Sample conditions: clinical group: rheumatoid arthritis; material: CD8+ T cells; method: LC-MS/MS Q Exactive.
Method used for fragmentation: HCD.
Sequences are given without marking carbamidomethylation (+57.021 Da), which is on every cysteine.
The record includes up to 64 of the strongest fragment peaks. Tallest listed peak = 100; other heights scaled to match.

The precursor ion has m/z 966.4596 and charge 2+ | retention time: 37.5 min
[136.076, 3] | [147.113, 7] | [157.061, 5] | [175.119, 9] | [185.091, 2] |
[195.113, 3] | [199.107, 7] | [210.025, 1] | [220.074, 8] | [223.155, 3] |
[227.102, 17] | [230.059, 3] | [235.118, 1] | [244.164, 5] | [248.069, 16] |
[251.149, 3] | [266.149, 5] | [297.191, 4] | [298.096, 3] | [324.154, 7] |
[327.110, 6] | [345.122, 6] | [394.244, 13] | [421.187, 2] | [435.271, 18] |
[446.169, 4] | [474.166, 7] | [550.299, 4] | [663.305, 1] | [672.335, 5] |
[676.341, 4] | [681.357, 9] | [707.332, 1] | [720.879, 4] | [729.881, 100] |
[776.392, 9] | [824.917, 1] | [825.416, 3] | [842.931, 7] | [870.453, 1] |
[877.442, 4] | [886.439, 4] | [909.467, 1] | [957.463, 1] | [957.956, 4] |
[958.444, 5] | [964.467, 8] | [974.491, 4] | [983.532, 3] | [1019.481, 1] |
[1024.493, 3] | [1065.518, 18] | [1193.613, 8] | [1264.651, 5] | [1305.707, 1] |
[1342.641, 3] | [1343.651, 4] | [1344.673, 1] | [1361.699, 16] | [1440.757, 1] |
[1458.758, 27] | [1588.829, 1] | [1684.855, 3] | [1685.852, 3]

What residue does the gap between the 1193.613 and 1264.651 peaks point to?
Observed 71.038, residue mass 71.037, matched to alanine (A).

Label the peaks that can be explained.
175.12 y1; 435.27 y3; 550.30 y4; 776.39 y6; 877.44 y7; 964.47 y8; 1065.52 y9; 1193.61 y10; 1264.65 y11; 1361.70 y12; 681.36 y12 2+; 1458.76 y13; 729.88 y13 2+; 1684.86 y15; 842.93 y15 2+; 886.44 y16 2+; 248.07 b2; 345.12 b3; 474.17 b4; 1344.67 y12-NH3; 1440.76 y13-H2O; 720.88 y13-H2O 2+; 230.06 b2-H2O; 327.11 b3-H2O; 220.07 a2; 446.17 a4; 957.46 p-H2O 2+; 957.96 p-NH3 2+; 185.09 internal-SP; 195.11 internal-PP; 199.11 internal-TP; 227.10 internal-PE; 266.15 internal-PPA; 297.19 internal-PAK; 324.15 internal-PEP; 394.24 internal-PPAK; 1685.85 y15 isotope

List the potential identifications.
CSPEPPAKTSTPEDFIR
Assignment confidence: very strong, 99%
Close rivals: n/a